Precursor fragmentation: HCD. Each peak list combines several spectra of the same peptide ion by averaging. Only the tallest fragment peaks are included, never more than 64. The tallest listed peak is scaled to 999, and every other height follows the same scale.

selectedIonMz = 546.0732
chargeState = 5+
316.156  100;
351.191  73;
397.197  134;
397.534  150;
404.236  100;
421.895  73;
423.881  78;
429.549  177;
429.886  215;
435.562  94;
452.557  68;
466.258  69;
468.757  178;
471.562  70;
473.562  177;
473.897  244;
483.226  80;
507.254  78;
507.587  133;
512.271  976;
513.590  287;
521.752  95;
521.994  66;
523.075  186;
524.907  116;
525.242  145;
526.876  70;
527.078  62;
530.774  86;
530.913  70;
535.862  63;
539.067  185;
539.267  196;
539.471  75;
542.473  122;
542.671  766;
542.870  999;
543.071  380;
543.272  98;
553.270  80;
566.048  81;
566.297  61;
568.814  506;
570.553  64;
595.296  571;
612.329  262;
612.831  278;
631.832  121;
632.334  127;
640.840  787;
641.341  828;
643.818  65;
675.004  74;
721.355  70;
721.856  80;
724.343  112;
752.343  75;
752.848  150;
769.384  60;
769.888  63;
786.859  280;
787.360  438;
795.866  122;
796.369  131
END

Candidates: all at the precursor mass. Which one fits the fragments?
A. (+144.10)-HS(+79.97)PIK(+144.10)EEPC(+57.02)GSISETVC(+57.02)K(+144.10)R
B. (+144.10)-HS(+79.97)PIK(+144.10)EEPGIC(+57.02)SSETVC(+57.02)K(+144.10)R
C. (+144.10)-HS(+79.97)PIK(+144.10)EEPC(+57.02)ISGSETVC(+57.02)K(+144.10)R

Choice A, (+144.10)-HS(+79.97)PIK(+144.10)EEPC(+57.02)GSISETVC(+57.02)K(+144.10)R. In terms of matched b and y ions, the counts are 16 for A, 10 for B and 11 for C.

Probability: 99%
Interpreted peaks: {"404.236": "y5++", "468.757": "y6++", "512.271": "y7++", "568.814": "y8++", "612.329": "y9++", "640.840": "y10++", "769.384": "y12++", "466.258": "b5++", "530.774": "b6++", "595.296": "b7++", "397.197": "b7+++", "643.818": "b8++", "429.549": "b8+++", "752.343": "b10++", "795.866": "b11++", "530.913": "b11+++", "631.832": "y10-H2O++", "632.334": "y10-NH3++", "351.191": "b2-H3PO4", "786.859": "b11-H2O++", "787.360": "b11-NH3++", "542.473": "precursor-H2O^5", "542.671": "precursor-NH3^5", "397.534": "b7+++ M+1", "429.886": "b8+++ M+1", "542.870": "precursor-NH3^5 M+1", "543.071": "precursor-NH3^5 M+2", "543.272": "precursor-NH3^5 M+3", "612.831": "y9++ M+1", "641.341": "y10++ M+1", "769.888": "y12++ M+1", "796.369": "b11++ M+1"}